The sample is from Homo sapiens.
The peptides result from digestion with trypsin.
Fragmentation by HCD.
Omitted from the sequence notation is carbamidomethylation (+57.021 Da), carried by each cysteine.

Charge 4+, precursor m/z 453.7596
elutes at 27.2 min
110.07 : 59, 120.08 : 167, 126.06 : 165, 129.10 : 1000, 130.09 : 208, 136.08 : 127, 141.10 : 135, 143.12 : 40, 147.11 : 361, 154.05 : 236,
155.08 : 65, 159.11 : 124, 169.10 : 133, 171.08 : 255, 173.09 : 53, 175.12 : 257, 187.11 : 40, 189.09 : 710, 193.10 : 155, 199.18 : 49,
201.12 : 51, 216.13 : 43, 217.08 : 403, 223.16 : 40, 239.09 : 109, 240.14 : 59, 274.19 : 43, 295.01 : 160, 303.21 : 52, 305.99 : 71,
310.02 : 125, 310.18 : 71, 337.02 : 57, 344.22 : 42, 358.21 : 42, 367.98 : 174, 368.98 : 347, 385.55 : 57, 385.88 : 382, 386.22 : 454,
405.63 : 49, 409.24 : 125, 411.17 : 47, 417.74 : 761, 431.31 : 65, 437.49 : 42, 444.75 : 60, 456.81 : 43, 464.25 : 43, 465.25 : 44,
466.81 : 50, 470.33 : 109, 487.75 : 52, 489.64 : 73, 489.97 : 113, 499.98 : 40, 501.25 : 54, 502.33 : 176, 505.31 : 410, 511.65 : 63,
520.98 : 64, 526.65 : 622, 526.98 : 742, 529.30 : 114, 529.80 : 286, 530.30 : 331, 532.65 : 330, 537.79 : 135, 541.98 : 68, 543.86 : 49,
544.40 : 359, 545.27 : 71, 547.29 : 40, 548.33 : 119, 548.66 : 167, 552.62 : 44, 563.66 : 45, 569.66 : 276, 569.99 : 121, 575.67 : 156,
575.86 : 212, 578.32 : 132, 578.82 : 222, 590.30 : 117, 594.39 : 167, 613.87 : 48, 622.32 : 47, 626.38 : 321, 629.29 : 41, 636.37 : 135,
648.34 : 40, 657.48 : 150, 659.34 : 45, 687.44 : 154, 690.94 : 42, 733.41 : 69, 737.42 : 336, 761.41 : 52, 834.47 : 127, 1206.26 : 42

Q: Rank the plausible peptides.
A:
  SEESKTFAM[Oxidation]KILKKR: very high, 99%

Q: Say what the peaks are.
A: 189.09 [a2], 217.08 [b2], 544.40 [y4], 532.65 [y13(3+)], 626.38 [y10(2+)], 175.12 [y1], 575.86 [y9(2+)], 502.33 [y8(2+)], 120.08 [immonium F], 594.39 [y10-CH4SO(2+)], 575.67 [y14(3+)], 657.48 [y5], 489.97 [y12(3+) isotope], 470.33 [y8-CH4SO(2+)], 489.64 [y12(3+)], 431.31 [y3], 303.21 [y2], 466.81 [y7(2+)], 543.86 [y9-CH4SO(2+)]

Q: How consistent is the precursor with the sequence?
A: Referenced to the computed m/z of 453.7567, the error is +6.5 ppm.